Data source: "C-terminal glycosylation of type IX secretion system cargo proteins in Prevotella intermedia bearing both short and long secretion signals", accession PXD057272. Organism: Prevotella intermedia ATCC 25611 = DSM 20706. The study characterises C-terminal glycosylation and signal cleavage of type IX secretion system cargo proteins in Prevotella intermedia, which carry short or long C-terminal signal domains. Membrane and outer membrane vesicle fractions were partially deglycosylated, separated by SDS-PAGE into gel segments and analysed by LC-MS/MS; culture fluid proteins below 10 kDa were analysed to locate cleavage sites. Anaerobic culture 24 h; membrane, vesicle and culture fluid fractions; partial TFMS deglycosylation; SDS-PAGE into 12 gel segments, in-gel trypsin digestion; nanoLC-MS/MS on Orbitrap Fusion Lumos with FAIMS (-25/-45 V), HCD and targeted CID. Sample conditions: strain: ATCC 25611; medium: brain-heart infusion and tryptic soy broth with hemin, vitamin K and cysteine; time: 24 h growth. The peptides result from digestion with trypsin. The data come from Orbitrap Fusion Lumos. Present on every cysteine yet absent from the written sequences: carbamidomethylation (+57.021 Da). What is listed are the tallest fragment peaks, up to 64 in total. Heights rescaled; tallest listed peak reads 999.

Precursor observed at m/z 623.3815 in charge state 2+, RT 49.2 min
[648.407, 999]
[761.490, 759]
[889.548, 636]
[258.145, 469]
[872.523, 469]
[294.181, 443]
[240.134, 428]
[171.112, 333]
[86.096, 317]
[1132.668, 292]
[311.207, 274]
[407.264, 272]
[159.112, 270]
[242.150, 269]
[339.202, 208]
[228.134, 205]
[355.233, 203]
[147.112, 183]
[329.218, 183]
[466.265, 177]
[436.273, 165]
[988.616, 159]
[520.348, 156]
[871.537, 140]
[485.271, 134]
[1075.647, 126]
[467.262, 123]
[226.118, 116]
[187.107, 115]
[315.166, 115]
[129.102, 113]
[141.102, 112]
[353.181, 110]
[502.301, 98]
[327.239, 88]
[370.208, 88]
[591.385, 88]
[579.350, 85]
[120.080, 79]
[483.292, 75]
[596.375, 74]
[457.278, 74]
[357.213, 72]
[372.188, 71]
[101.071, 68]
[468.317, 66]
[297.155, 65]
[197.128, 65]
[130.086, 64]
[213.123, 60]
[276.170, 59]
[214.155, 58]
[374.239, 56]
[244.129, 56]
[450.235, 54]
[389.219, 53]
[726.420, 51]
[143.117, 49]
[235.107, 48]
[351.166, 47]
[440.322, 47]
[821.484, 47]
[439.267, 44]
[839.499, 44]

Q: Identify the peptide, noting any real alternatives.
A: LGSVQIGALLFK, 0.99

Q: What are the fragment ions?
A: 147.112 = y1, 294.181 = y2, 407.264 = y3, 520.348 = y4, 591.385 = y5, 648.407 = y6, 761.490 = y7, 889.548 = y8, 988.616 = y9, 1075.647 = y10, 1132.668 = y11, 171.112 = b2, 258.145 = b3, 357.213 = b4, 485.271 = b5, 726.420 = b8, 839.499 = b9, 129.102 = y1-H2O, 130.086 = y1-NH3, 276.170 = y2-H2O, 872.523 = y8-NH3, 240.134 = b3-H2O, 339.202 = b4-H2O, 467.262 = b5-H2O, 821.484 = b9-H2O, 143.117 = a2, 329.218 = a4, 457.278 = a5, 159.112 = internal SV-CO, 187.107 = internal SV, 214.155 = internal QI-CO, 226.118 = internal GSV-H2O, 228.134 = internal VQ, 242.150 = internal QI, 244.129 = internal GSV, 297.155 = internal SVQ-H2O, 315.166 = internal SVQ, 355.233 = internal IGAL, 370.208 = internal QIGA, 372.188 = internal GSVQ, 86.096 = immonium L/I, 101.071 = immonium Q, 120.080 = immonium F

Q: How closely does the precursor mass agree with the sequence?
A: The calculated m/z comes out at 623.3819, for an error of -0.7 ppm.